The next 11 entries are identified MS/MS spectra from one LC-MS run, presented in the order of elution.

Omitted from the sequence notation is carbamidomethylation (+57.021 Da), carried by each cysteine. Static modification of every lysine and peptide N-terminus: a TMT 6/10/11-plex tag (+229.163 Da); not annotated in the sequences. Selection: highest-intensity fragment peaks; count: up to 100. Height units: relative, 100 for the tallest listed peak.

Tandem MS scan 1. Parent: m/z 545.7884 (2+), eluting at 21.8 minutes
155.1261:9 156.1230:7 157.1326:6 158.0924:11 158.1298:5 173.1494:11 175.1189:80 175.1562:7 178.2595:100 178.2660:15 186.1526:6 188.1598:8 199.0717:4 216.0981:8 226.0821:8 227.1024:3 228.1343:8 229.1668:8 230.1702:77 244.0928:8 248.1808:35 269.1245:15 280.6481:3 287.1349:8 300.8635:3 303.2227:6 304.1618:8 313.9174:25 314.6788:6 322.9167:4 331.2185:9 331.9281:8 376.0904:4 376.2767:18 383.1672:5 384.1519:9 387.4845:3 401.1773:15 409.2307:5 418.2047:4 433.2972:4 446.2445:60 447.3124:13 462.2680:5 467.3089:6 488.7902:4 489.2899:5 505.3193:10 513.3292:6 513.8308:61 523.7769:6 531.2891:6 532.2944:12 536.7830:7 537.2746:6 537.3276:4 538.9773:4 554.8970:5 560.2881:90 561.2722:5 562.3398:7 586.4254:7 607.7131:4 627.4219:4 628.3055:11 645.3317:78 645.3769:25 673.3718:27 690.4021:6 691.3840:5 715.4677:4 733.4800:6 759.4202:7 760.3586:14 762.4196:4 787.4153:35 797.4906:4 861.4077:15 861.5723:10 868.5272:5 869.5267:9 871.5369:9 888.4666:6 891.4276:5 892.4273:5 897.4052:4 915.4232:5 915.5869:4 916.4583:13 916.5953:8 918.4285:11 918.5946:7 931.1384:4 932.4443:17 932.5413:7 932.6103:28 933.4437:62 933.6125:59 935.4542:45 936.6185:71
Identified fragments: y(1) (175.1189), y(2) (304.1618), y(3) (418.2047), y(4) (531.2891), y(5) (645.3317), y(6) (760.3586), b(1) (331.2185), b(2) (446.2445), b(3) (560.2881), b(4) (673.3718), b(5) (787.4153), b(6) (916.4583), y(1)-17 (158.0924), y(2)-17 (287.1349), y(3)-17 (401.1773), y(5)-17 (628.3055), a(1) (303.2227), a(3) (532.2944), a(4) (645.3769), a(5) (759.4202), a(6) (888.4666), precursor-18^2+ (536.7830), precursor-17^2+ (537.2746), whole tag (230.1702)
Sequence: TDNINER (confidence 99%)

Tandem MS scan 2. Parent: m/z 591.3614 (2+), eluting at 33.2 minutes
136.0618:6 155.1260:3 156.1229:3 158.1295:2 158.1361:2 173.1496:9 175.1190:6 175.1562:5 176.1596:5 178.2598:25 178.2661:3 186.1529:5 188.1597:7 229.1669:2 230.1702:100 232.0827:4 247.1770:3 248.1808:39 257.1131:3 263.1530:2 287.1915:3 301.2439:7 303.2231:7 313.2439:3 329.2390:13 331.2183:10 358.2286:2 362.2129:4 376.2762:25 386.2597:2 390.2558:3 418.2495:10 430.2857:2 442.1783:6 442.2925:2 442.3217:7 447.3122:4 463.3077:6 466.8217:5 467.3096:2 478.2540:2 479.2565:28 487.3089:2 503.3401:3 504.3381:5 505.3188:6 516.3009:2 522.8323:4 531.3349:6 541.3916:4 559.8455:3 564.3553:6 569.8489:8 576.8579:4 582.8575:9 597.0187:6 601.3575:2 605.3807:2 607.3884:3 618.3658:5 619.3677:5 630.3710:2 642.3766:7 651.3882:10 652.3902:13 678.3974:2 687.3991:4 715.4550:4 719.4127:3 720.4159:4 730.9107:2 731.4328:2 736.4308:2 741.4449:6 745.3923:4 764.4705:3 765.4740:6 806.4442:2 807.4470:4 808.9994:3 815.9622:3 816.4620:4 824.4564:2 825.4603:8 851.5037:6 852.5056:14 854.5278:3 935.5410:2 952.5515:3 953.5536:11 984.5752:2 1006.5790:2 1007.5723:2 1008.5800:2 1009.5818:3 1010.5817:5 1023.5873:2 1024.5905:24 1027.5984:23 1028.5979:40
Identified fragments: y(1) (376.2762), y(2) (463.3077), y(3) (564.3553), y(4) (651.3882), y(5) (764.4705), y(6) (851.5037), b(1) (331.2183), b(2) (418.2495), b(3) (531.3349), b(4) (618.3658), b(5) (719.4127), b(6) (806.4442), a(1) (303.2231), a(2) (390.2558), a(3) (503.3401), whole tag (230.1702)
Sequence: TSLSTSK (confidence 99%)

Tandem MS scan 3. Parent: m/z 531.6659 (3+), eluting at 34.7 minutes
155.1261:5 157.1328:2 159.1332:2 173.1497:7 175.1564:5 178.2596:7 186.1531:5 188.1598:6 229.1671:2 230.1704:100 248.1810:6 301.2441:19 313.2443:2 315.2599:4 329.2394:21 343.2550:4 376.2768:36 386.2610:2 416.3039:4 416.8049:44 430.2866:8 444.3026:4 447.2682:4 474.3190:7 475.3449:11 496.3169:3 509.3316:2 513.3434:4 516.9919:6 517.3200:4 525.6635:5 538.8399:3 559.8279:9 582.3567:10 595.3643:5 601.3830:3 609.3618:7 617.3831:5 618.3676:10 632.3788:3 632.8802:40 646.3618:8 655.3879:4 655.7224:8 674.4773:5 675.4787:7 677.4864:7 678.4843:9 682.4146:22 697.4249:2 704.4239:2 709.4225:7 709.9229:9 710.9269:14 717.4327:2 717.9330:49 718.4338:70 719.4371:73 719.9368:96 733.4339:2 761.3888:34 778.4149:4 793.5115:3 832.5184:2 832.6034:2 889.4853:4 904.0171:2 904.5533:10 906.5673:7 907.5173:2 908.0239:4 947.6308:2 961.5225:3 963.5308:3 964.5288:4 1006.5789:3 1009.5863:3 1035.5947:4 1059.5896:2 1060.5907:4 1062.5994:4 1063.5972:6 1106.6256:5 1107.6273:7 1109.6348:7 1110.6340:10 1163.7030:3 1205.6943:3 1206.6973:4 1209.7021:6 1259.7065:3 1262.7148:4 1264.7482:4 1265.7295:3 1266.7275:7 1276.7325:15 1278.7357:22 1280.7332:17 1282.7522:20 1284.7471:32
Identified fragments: y(1) (376.2768), y(2) (475.3449), y(3) (832.6034), y(3)^2+ (416.8049), y(4) (947.6308), y(4)^2+ (474.3190), y(5)^2+ (538.8399), y(6) (1163.7030), y(6)^2+ (582.3567), y(7) (1264.7482), y(7)^2+ (632.8802), b(1) (329.2394), b(2) (430.2866), b(3) (517.3200), b(4) (646.3618), b(5) (761.3888), b(6)^2+ (559.8279), b(7)^2+ (609.3618), a(1) (301.2441), a(4) (618.3676), precursor-18^3+ (525.6635), whole tag (230.1704)
Sequence: VTSEDKVK (confidence 99%)

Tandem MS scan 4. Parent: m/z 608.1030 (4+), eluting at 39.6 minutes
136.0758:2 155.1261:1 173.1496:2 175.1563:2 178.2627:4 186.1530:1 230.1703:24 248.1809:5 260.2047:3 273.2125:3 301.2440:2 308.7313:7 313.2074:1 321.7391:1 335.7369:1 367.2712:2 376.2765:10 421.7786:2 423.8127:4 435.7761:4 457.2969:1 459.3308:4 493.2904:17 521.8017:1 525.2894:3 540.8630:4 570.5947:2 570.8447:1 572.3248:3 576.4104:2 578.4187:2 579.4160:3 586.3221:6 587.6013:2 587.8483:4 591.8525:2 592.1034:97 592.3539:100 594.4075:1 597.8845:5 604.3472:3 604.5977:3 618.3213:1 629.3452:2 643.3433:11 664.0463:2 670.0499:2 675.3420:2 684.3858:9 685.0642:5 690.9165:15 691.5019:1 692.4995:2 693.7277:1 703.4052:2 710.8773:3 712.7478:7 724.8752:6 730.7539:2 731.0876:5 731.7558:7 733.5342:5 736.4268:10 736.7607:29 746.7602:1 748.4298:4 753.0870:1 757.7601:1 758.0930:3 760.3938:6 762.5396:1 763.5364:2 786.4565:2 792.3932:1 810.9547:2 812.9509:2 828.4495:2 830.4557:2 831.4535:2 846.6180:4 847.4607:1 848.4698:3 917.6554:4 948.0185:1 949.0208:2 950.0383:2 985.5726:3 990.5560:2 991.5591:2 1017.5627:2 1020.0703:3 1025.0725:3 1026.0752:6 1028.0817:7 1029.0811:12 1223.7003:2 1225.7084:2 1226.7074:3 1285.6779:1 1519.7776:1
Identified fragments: y(1) (376.2765), y(2) (733.5342), y(2)^2+ (367.2712), y(3) (846.6180), y(3)^2+ (423.8127), y(4) (917.6554), y(4)^2+ (459.3308), y(5)^2+ (540.8630), y(6)^2+ (597.8845), y(8)^2+ (690.9165), y(9)^2+ (748.4298), y(10)^2+ (812.9509), y(11)^2+ (848.4698), y(12)^3+ (685.0642), b(5)^2+ (525.2894), b(7)^2+ (618.3213), b(8)^2+ (675.3420), b(10)^2+ (792.3932), b(5)-64 (985.5726), b(8)-64 (1285.6779), b(10)-64 (1519.7776), precursor-64^4+ (592.1034), imm(Y) (136.0758), whole tag (230.1703), precursor-64^4+ M+1 (592.3539)
Sequence: M[+15.9949]KAEDGENYAIKK (confidence 90%)

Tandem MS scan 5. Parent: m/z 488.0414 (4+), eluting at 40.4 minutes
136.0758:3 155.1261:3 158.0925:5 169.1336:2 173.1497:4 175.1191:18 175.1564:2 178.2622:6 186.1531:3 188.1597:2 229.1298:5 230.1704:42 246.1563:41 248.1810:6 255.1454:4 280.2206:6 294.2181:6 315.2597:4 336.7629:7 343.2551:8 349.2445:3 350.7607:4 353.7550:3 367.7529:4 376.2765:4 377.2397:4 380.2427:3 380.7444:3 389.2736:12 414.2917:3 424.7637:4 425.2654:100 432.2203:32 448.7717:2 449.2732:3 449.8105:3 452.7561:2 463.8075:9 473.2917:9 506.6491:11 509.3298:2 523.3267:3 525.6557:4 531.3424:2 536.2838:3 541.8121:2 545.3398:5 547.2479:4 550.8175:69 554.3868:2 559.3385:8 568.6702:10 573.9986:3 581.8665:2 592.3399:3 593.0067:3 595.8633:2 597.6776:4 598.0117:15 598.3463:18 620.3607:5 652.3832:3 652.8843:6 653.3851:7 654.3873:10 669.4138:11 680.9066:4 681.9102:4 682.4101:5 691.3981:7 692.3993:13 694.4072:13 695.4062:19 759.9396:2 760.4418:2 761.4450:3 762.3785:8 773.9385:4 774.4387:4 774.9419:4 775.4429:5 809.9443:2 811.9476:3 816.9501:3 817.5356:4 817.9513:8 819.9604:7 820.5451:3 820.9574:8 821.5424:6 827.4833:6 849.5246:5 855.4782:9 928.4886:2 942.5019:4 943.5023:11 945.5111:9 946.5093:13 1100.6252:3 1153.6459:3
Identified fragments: y(1) (175.1191), y(2) (246.1563), y(4) (432.2203), y(5) (547.2479), y(6)^2+ (452.7561), y(8) (1100.6252), y(8)^2+ (550.8175), b(1) (377.2397), b(2)^2+ (367.7529), b(3) (849.5246), b(3)^2+ (425.2654), b(5)^2+ (523.3267), b(7)^3+ (506.6491), b(8)^3+ (525.6557), b(9)^3+ (568.6702), y(1)-17 (158.0925), y(2)-17 (229.1298), y(8)-18^2+ (541.8121), a(1) (349.2445), internal KD (473.2917), internal PVK (554.3868), internal KDPV (669.4138), internal PVKDGE (855.4782), whole tag (230.1704)
Sequence: FKDPVKDGEAR (confidence 99%)

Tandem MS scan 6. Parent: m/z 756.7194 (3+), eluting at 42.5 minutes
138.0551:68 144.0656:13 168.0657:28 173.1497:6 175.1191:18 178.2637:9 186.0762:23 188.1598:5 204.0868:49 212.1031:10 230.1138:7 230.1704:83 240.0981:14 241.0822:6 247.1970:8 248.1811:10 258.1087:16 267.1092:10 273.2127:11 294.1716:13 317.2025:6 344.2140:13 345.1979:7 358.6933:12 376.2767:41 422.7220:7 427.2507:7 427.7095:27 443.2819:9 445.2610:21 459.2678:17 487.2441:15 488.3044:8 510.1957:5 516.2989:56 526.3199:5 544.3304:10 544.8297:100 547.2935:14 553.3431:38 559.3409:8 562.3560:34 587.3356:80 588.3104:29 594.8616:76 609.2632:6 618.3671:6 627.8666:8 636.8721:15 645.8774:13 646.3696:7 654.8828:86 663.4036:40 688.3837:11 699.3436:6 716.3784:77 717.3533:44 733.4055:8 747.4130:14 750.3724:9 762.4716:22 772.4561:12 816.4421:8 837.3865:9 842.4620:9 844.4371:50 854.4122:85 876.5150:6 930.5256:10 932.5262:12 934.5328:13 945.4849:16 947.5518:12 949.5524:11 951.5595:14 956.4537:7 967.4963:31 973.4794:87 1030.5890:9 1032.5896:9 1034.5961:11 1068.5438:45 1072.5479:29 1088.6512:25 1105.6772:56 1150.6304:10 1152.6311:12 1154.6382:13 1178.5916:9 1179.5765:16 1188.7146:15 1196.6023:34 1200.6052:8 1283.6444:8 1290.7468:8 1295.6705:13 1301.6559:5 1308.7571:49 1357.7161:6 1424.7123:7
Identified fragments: y(1) (175.1191), y(4) (459.2678), y(5) (588.3104), y(6) (717.3533), y(7) (854.4122), y(7)^2+ (427.7095), y(8) (967.4963), y(9) (1068.5438), y(10) (1196.6023), y(11) (1295.6705), y(12) (1424.7123), b(1) (317.2025), b(2) (445.2610), b(3) (516.2989), b(4) (587.3356), b(5) (716.3784), b(6) (844.4371), b(7) (973.4794), b(8) (1072.5479), b(9) (1200.6052), b(10) (1301.6559), y(7)-17 (837.3865), y(10)-18 (1178.5916), y(10)-17 (1179.5765), b(2)-18 (427.2507), b(7)-17 (956.4537), b(10)-18 (1283.6444), a(3) (488.3044), a(4) (559.3409), a(5) (688.3837), a(6) (816.4421), a(7) (945.4849), internal HEEN (510.1957), whole tag (230.1704)
Sequence: SQAAEQEVQTIHEENVAR (confidence 99%)

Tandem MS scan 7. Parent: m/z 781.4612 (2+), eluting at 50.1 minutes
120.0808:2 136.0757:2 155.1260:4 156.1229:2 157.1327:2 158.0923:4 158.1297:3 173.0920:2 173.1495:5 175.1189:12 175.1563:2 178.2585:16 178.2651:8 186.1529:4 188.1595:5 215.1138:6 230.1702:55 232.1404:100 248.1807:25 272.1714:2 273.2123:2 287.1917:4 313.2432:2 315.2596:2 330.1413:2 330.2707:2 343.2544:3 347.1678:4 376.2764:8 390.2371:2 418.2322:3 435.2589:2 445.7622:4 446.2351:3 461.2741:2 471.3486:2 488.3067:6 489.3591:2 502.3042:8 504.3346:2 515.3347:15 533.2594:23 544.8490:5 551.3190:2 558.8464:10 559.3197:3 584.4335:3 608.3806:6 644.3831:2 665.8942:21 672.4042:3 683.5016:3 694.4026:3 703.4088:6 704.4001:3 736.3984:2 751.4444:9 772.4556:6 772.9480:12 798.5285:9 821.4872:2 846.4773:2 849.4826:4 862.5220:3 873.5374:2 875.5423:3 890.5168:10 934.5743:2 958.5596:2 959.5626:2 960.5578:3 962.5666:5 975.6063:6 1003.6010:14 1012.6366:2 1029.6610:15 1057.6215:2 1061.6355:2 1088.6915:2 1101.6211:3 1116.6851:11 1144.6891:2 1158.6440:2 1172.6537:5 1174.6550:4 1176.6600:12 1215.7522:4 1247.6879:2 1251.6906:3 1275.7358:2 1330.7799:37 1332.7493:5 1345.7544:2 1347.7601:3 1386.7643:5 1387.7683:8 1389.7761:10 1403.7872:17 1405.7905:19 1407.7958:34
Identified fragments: y(1) (175.1189), y(2) (232.1404), y(3) (347.1678), y(4) (446.2351), y(5) (559.3197), y(6) (672.4042), y(7) (1029.6610), y(7)^2+ (515.3347), y(8) (1144.6891), y(9) (1275.7358), b(1) (287.1917), b(2) (418.2322), b(3) (533.2594), b(4) (890.5168), b(5) (1003.6010), b(5)^2+ (502.3042), b(6) (1116.6851), b(6)^2+ (558.8464), b(7) (1215.7522), b(7)^2+ (608.3806), b(8) (1330.7799), b(8)^2+ (665.8942), b(9)^2+ (694.4026), y(1)-17 (158.0923), y(2)-17 (215.1138), y(3)-17 (330.1413), y(7)-17 (1012.6366), a(2) (390.2371), a(4) (862.5220), a(5) (975.6063), a(6) (1088.6915), precursor-18^2+ (772.4556), precursor-17^2+ (772.9480), internal KL (471.3486), internal KLI (584.4335), internal KLIV (683.5016), whole tag (230.1702)
Sequence: GMDKLIVDGR (confidence 99%)

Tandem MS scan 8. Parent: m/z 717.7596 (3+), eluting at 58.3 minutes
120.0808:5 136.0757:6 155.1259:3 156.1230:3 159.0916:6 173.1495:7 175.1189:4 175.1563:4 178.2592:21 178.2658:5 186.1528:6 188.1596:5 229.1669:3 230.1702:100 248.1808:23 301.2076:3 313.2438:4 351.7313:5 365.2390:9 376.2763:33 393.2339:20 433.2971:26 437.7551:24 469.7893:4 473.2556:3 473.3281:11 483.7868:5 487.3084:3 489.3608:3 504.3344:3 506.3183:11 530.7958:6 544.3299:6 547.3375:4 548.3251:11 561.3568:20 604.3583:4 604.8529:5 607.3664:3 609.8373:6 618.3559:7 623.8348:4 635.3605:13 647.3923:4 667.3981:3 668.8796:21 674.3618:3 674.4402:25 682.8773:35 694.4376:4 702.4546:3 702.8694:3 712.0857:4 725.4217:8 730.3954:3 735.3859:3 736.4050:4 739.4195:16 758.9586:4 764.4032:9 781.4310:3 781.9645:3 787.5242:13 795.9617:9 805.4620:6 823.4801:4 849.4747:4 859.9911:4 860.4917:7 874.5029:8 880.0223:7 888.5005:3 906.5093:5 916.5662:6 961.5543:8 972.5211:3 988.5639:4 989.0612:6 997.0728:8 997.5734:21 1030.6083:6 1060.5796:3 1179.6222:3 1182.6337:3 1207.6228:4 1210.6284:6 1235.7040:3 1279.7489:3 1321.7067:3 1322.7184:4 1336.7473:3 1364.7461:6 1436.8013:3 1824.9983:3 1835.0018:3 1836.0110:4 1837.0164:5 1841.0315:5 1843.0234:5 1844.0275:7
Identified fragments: y(1) (376.2763), y(2) (433.2971), y(3) (561.3568), y(4) (674.4402), y(5) (787.5242), y(6) (916.5662), y(7) (1030.6083), y(8)^2+ (694.4376), y(9)^2+ (758.9586), y(10)^2+ (823.4801), y(11)^2+ (880.0223), b(1) (393.2339), b(2) (506.3183), b(3) (635.3605), b(4) (764.4032), b(6) (1235.7040), b(6)^2+ (618.3559), b(7) (1364.7461), b(7)^2+ (682.8773), b(8)^2+ (739.4195), b(9)^2+ (795.9617), b(10)^2+ (859.9911), b(11)^2+ (888.5005), y(3)-17 (544.3299), b(6)-17^2+ (609.8373), b(7)-17^2+ (674.3618), a(1) (365.2390), a(3) (607.3664), a(4) (736.4050), a(7) (1336.7473), precursor-17^3+ (712.0857), internal EEKN (730.3954), imm(Y) (136.0757), whole tag (230.1702), b(10)^2+ M+1 (860.4917)
Sequence: YLEEKNEILQGK (confidence 99%)

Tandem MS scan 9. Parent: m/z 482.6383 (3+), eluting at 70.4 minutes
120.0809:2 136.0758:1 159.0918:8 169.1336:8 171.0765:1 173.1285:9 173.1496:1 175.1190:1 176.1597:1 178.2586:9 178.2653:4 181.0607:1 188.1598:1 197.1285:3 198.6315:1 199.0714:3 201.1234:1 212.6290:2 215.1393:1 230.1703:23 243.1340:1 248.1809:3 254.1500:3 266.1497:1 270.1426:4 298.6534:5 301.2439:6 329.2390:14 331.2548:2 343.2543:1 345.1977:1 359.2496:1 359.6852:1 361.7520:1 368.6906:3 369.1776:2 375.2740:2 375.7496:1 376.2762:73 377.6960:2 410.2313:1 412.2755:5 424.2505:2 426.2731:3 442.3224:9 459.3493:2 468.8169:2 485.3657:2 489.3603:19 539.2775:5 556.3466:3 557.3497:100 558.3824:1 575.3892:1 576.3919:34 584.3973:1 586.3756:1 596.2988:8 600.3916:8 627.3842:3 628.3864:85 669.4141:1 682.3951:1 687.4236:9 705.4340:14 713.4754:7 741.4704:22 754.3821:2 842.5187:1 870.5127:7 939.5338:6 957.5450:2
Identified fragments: y(1) (376.2762), y(2) (489.3603), y(3) (576.3919), y(4) (705.4340), b(1) (329.2390), b(2) (442.3224), b(3) (557.3497), b(4) (628.3864), b(5) (741.4704), b(6) (870.5127), b(7) (957.5450), y(1)-17 (359.2496), y(3)-18 (558.3824), y(4)-18 (687.4236), b(7)-18 (939.5338), a(1) (301.2439), a(4) (600.3916), a(5) (713.4754), a(6) (842.5187), internal SI-28 (173.1285), internal SI (201.1234), internal LE-28 (215.1393), internal LE (243.1340), whole tag (230.1703)
Sequence: VLDALESIK (confidence 99%)

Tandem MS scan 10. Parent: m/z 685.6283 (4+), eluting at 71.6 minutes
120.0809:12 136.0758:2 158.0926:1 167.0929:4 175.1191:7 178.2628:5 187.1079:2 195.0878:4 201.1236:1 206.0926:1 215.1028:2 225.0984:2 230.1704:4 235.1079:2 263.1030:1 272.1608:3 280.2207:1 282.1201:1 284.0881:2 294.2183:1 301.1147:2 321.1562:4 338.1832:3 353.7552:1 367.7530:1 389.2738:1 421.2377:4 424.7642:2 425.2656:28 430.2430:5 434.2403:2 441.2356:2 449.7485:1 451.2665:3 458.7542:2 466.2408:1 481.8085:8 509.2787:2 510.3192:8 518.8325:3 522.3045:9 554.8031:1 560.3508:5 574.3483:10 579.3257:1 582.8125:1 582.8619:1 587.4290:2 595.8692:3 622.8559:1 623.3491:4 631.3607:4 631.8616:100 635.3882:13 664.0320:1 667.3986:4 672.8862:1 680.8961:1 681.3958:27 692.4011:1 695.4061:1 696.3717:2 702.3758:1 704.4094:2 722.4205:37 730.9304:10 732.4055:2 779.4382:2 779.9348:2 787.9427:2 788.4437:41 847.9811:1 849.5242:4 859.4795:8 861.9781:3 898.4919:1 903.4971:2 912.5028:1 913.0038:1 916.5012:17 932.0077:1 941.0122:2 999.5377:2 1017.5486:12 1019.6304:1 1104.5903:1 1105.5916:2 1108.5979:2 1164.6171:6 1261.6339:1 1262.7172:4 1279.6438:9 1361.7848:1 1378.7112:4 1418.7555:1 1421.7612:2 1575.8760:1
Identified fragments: y(1) (175.1191), y(2) (338.1832), y(3) (451.2665), y(4) (522.3045), y(5) (635.3882), y(6) (722.4205), y(7) (859.4795), y(7)^2+ (430.2430), y(8) (916.5012), y(8)^2+ (458.7542), y(9) (1017.5486), y(9)^2+ (509.2787), y(10) (1164.6171), y(10)^2+ (582.8125), y(11) (1279.6438), y(12) (1378.7112), b(1) (587.4290), b(1)^2+ (294.2183), b(2)^2+ (367.7530), b(3) (849.5242), b(3)^2+ (425.2656), b(4)^2+ (481.8085), b(5) (1019.6304), b(5)^2+ (510.3192), b(6)^2+ (574.3483), b(7) (1262.7172), b(7)^2+ (631.8616), b(8) (1361.7848), b(8)^2+ (681.3958), b(9)^2+ (730.9304), b(10) (1575.8760), b(10)^2+ (788.4437), b(11)^2+ (861.9781), b(12)^2+ (912.5028), b(13)^2+ (941.0122), b(15)^3+ (702.3758), y(1)-17 (158.0926), y(2)-17 (321.1562), y(3)-17 (434.2403), y(6)-18 (704.4094), y(7)-18^2+ (421.2377), y(8)-18 (898.4919), y(8)-18^2+ (449.7485), y(9)-18 (999.5377), y(11)-18 (1261.6339), b(7)-18^2+ (622.8559), b(7)-17^2+ (623.3491), b(8)-17^2+ (672.8862), b(10)-18^2+ (779.4382), b(10)-17^2+ (779.9348), b(12)-18^2+ (903.4971), b(13)-18^2+ (932.0077), internal GH-28 (167.0929), internal DV-28 (187.1079), internal GH (195.0878), internal SL (201.1236), internal DV (215.1028), internal HS (225.0984), internal FD-28 (235.1079), internal FD (263.1030), internal SLA (272.1608), internal GHS (282.1201), internal GQD (301.1147), imm(F) (120.0809), imm(Y) (136.0758), whole tag (230.1704), b(12)^2+ M+1 (913.0038)
Sequence: KFDLGQDVVDFTGHSLALYR (confidence 99%)

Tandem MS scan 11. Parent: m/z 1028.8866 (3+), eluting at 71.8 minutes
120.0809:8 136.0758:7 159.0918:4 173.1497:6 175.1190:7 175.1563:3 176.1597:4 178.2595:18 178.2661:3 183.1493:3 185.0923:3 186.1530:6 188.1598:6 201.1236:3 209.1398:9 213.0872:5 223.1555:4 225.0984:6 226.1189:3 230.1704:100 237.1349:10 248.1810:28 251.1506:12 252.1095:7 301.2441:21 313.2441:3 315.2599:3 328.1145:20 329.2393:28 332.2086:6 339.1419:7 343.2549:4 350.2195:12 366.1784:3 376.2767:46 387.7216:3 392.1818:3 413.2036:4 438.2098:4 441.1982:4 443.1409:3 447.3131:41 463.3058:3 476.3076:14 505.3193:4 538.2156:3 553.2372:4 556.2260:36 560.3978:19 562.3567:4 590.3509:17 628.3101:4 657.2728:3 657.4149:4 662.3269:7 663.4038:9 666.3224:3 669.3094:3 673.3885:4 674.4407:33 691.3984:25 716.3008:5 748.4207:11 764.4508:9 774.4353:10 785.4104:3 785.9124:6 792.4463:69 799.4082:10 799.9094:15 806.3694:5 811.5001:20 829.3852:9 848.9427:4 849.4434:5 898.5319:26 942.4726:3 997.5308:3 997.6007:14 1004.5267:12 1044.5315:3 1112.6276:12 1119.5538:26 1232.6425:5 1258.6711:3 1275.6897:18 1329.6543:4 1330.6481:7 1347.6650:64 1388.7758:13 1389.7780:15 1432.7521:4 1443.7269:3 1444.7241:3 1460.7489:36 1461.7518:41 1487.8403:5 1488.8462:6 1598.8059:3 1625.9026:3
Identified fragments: y(1) (376.2767), y(2) (447.3131), y(3) (560.3978), y(4) (674.4407), y(5) (811.5001), y(6) (898.5319), y(7) (997.6007), y(8) (1112.6276), y(9) (1275.6897), y(10) (1388.7758), y(11) (1487.8403), b(1) (329.2393), b(2) (476.3076), b(3) (590.3509), b(4) (691.3984), b(5) (792.4463), b(7) (1004.5267), b(8) (1119.5538), b(9) (1232.6425), b(10) (1347.6650), b(11) (1460.7489), b(12)^2+ (799.4082), b(13)^2+ (848.9427), b(16)^2+ (1044.5315), y(4)-17 (657.4149), y(9)-17 (1258.6711), b(4)-18 (673.3885), b(5)-18 (774.4353), b(10)-18 (1329.6543), b(10)-17 (1330.6481), b(11)-17 (1443.7269), a(1) (301.2441), a(3) (562.3567), a(4) (663.4038), a(5) (764.4508), a(11) (1432.7521), internal PD-28 (185.0923), internal HV-28 (209.1398), internal PD (213.0872), internal LH-28 (223.1555), internal SH (225.0984), internal HV (237.1349), internal LH (251.1506), internal HN (252.1095), internal PDD (328.1145), internal SHN (339.1419), internal LHV (350.2195), internal DLH (366.1784), internal IYD (392.1818), internal VSHN (438.2098), internal PDDL (441.1982), internal LHVI (463.3058), internal PDDLD (556.2260), internal PDDLDL (669.3094), imm(F) (120.0809), imm(Y) (136.0758), whole tag (230.1704), b(12)^2+ M+1 (799.9094), b(13)^2+ M+1 (849.4434), y(10) M+1 (1389.7780), b(11)-17 M+1 (1444.7241), b(11) M+1 (1461.7518), y(11) M+1 (1488.8462)
Sequence: VFNTTPDDLDLHVIYDVSHNIAK (confidence 99%)

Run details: Sampled organism(s): Cricetulus griseus. Sample conditions: tmt channels: CHO-K1-IgG cells, CHL-YN-IgG cells, lung tissue (triplicates); fraction: 12. Proteolysis: trypsin. Acquisition: HCD on Orbitrap Fusion Lumos.